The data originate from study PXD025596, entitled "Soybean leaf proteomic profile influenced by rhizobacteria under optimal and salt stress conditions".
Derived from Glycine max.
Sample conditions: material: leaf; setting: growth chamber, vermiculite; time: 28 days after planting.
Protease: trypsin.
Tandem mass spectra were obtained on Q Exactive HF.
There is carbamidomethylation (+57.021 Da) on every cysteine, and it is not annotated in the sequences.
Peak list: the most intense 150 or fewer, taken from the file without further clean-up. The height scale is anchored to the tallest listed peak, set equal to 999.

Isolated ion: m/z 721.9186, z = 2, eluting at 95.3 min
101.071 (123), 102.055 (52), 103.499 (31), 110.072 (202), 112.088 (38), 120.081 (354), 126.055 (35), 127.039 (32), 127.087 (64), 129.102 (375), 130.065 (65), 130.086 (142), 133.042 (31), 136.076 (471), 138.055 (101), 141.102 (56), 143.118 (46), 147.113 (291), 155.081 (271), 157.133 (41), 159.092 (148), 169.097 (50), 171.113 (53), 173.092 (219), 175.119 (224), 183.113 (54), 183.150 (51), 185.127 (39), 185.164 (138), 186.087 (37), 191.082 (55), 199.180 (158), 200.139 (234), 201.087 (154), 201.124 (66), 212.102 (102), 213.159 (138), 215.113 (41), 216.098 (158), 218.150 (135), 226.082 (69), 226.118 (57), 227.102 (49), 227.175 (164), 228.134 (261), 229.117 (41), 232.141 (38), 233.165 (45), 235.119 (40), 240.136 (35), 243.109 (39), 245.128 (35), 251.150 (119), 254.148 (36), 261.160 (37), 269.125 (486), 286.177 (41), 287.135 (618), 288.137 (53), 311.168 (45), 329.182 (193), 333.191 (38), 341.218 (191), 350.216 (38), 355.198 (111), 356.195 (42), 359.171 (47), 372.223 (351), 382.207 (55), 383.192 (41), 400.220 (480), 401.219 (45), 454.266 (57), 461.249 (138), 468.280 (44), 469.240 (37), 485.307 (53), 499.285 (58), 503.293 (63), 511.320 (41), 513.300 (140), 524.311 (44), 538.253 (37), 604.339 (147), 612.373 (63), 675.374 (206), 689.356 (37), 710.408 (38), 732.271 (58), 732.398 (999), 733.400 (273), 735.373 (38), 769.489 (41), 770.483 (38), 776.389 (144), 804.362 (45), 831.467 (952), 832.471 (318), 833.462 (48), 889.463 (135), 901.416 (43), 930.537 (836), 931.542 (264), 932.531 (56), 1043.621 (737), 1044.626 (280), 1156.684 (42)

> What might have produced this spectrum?
ATNILVVGATGTLGR
Certainty: almost certain
Could also be: nothing close

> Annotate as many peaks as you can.
y8 at 732.398, y9 at 831.467, y10 at 930.537, y11 at 1043.621, b3 at 287.135, b3-H2O at 269.125, b4 at 400.220, a4 at 372.223, y9 13C at 832.471, y11 13C at 1044.626, y8 13C at 733.400, b2-H2O at 155.081, y10 13C at 931.542, internal-NI at 228.134, internal-NI-CO at 200.139, y1 at 175.119, b2 at 173.092, y7 at 675.374, y7-H2O 2+ at 329.182, internal-NIL at 341.218, internal-IL at 227.175, internal-TN at 216.098, internal-IL-CO at 199.180, y6 at 604.339, b5 at 513.300, internal-LV-CO at 185.164, internal-LV at 213.159, b6 at 612.373, y5 at 503.293, b4-H2O at 382.207, b3 13C at 288.137, internal-LG at 171.113, a5 at 485.307, internal-LG-CO at 143.118, y2-NH3 at 215.113, b4-NH3 at 383.192, imm(R-NH3) at 112.088, y2 at 232.141

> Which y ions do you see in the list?
y1, y2, y5, y6, y7, y8, y9, y10 and y11.

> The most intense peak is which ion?
m/z 732.398 is identified as y8, representing the last 8 residues (GATGTLGR), charge 1+.